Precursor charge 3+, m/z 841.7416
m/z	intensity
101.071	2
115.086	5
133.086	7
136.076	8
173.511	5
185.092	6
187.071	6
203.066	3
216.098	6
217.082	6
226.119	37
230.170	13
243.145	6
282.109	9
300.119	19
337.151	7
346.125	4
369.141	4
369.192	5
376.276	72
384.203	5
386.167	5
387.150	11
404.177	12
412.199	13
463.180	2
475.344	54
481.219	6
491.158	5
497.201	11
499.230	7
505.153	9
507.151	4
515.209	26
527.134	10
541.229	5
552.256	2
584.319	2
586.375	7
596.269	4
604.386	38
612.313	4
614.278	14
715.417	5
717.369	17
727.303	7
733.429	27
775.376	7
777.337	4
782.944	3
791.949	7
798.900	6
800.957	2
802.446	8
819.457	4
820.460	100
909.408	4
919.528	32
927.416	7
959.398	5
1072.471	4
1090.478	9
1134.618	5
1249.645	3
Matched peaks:
376.276	y1+
475.344	y2+
604.386	y3+
733.429	y4+
820.460	y5+
919.528	y6+
1134.618	y8+
1249.645	y9+
717.369	y11++
798.900	y12++
187.071	b2+
541.229	b5+
727.303	b6+
927.416	b8+
1090.478	b9+
586.375	y3-H2O+
715.417	y4-H2O+
802.446	y5-H2O+
909.408	b8-H2O+
1072.471	b9-H2O+
185.092	internal-PS
203.066	internal-SD
216.098	internal-SQ
217.082	internal-SE
226.119	internal-PQ
282.109	internal-PSD-H2O
300.119	internal-PSD
346.125	internal-SEE
387.150	internal-PSDS
412.199	internal-PQW
463.180	internal-YPSD
499.230	internal-PQWS
515.209	internal-PSDSQ
612.313	internal-PQWSL
614.278	internal-PSDSQV
775.376	internal-PQWSLY
101.071	Imm-Q
136.076	Imm-Y
230.170	cleaved tag
First choice: ADEPQWSLYPSDSQVSEEVK[TMT6plex]
Confidence in the match: confident
Mods: a TMT 6/10/11-plex tag on K20
Elemental formula: C108[13C]4H168N25[15N]O40
Theoretical neutral mass: 2522.2016 Da
Precursor error: +0.6 ppm
Explained intensity: 81%
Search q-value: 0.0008
From protein: Secretogranin-1 (CHGB, P05060)
Protein's organism: Homo sapiens
Observed mass: 2522.203 Da

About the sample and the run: Species of origin: Homo sapiens. The enzyme used for digestion was trypsin. Instrument: LTQ Orbitrap (fragmentation by HCD).